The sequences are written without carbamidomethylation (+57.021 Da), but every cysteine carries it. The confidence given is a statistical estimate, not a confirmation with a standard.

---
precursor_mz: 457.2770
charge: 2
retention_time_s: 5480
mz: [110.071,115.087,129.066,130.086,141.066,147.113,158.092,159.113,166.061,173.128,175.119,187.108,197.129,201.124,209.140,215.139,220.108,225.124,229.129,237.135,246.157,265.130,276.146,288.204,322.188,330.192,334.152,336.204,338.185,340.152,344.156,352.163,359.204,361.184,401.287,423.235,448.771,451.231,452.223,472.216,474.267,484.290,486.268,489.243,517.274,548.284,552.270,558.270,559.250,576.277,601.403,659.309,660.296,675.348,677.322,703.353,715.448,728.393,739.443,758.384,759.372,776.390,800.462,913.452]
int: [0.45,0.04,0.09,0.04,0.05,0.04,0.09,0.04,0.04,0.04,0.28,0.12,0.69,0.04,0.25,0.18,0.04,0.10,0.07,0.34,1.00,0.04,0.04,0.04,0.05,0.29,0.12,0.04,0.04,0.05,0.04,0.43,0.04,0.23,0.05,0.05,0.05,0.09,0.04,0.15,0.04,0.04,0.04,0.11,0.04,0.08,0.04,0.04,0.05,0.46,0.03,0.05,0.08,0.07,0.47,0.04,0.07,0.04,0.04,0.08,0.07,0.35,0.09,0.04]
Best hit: ITDRLPAK - 65%
Measured neutral mass: 912.539 Da
Peak identities:
y1 147.113
y7 800.462
b2 215.139
b4 486.268
y1-NH3 130.086
y2-NH3 201.124
b2-H2O 197.129
parent-NH3^2 448.771
Likely also present: ELDVHVTSQDAR (3+, m/z 457.23): y1 175.119, y2 246.157, y3 361.184, y4 489.243, y5 576.277, y6 677.322, y7 776.390, y8 913.452

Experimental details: The material is from Mycobacterium tuberculosis H37Rv. Enzyme used for proteolysis: trypsin. Run on Orbitrap Eclipse.